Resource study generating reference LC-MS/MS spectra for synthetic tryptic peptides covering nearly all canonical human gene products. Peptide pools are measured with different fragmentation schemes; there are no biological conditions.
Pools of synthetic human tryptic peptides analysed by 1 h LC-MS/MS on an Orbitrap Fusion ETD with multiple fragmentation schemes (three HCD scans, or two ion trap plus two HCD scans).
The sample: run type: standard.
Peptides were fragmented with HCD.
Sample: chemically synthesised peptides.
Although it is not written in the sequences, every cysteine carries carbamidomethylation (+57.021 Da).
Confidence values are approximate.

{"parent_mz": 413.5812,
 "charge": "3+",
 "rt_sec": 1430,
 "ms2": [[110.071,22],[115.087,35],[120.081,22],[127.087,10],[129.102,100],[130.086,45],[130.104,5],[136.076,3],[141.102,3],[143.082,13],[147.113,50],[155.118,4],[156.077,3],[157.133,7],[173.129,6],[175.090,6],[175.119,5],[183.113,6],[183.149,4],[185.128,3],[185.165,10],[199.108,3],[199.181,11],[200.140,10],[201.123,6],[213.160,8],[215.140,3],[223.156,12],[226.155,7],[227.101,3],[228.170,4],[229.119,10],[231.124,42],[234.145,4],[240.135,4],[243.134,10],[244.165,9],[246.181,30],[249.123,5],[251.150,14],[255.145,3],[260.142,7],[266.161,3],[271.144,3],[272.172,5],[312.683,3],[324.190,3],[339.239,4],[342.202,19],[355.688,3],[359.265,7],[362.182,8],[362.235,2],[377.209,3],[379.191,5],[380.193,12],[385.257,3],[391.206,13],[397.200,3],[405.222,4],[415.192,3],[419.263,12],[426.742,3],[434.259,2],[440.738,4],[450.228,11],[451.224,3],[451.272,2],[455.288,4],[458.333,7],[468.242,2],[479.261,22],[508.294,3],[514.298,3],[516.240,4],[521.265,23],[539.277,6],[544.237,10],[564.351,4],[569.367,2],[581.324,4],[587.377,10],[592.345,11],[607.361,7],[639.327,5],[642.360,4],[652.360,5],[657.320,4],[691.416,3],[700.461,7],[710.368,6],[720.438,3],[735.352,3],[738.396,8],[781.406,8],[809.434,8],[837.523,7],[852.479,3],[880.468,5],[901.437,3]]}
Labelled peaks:
110.071  imm(H)
115.087  a2
129.102  y1-H2O
130.086  y1-NH3
130.104  y1-H2O 13C
143.082  b2
147.113  y1
228.170  y2-H2O
246.181  y2
324.190  int(IEV-H2O)
342.202  int(IEV)
359.265  y3
362.182  int(HIE-H2O)
380.193  int(HIE)
391.206  b7^2+
397.200  int(MKH)
419.263  y7^2+
440.738  b8^2+
455.288  int(IEVI)
458.333  y4
468.242  int(AMKH)
479.261  int(HIEV)
521.265  b5-H2O
539.277  b5
569.367  y5-H2O
587.377  y5
652.360  b6
700.461  y6
781.406  b7
837.523  y7
852.479  a8
880.468  b8
Candidate sequences:
- AAMKHIEVIVK [very high]
Mods: none; Chemical formula: C56H99N15O14S; Monoisotopic mass: 1237.7217 Da; Precursor mass error: +0.1 ppm; Matched intensity: 54%; Cleavages seen: 8 of 10; Stretches of unproven order: M3-K4